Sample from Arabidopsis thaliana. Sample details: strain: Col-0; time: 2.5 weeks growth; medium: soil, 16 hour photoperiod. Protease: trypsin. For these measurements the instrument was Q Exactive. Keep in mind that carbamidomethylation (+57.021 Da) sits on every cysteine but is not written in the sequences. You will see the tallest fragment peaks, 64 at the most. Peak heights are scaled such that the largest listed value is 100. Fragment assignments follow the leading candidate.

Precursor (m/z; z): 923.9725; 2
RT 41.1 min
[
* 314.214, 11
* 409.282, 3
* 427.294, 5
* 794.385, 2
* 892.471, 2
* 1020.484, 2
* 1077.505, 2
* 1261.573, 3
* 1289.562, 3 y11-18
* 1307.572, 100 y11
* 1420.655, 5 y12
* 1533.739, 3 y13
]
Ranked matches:
1. EALLLEAKGMWEEAEK (toss-up, 60%)
Neutral mass: 1845.930 Da